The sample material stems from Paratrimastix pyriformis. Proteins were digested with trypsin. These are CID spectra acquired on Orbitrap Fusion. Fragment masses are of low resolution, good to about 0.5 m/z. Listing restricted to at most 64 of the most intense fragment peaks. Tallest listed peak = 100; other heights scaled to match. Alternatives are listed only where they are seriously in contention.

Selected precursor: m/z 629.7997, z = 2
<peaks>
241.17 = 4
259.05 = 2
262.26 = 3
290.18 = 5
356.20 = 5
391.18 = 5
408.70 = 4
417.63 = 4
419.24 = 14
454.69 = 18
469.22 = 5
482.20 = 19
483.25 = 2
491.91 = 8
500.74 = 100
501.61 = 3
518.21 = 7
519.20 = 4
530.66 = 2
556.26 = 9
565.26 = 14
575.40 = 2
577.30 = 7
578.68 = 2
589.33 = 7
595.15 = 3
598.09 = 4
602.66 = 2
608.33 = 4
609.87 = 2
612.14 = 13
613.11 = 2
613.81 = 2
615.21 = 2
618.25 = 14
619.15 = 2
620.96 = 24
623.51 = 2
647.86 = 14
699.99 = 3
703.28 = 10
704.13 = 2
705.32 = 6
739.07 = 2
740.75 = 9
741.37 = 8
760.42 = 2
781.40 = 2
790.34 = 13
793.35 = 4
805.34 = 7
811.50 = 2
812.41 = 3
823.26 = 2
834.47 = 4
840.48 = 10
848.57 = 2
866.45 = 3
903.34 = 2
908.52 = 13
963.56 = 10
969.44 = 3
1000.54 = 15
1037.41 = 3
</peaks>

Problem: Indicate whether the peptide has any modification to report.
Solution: Yes. On the peptide: acetylation on the N-terminus.

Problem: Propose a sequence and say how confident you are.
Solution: [Acetyl]-SEPLSNAVEDR (0.99)

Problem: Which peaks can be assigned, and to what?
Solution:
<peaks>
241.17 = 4 b2-H2O
259.05 = 2 ?
262.26 = 3 ?
290.18 = 5 y2
356.20 = 5 b3
391.18 = 5 ?
408.70 = 4 ?
417.63 = 4 ?
419.24 = 14 y3
454.69 = 18 ?
469.22 = 5 b4
482.20 = 19 ?
483.25 = 2 ?
491.91 = 8 y9-H2O(2+)
500.74 = 100 y9(2+)
501.61 = 3 ?
518.21 = 7 y4
519.20 = 4 ?
530.66 = 2 ?
556.26 = 9 b5
565.26 = 14 y10(2+)
575.40 = 2 ?
577.30 = 7 ?
578.68 = 2 ?
589.33 = 7 y5
595.15 = 3 ?
598.09 = 4 ?
602.66 = 2 ?
608.33 = 4 ?
609.87 = 2 ?
612.14 = 13 ?
613.11 = 2 ?
613.81 = 2 ?
615.21 = 2 ?
618.25 = 14 ?
619.15 = 2 ?
620.96 = 24 precursor-H2O(2+)
623.51 = 2 ?
647.86 = 14 ?
699.99 = 3 ?
703.28 = 10 y6
704.13 = 2 y6 iso1
705.32 = 6 ?
739.07 = 2 ?
740.75 = 9 ?
741.37 = 8 b7
760.42 = 2 ?
781.40 = 2 ?
790.34 = 13 y7
793.35 = 4 ?
805.34 = 7 ?
811.50 = 2 ?
812.41 = 3 a8
823.26 = 2 ?
834.47 = 4 ?
840.48 = 10 b8
848.57 = 2 ?
866.45 = 3 ?
903.34 = 2 ?
908.52 = 13 ?
963.56 = 10 ?
969.44 = 3 b9
1000.54 = 15 y9
1037.41 = 3 ?
</peaks>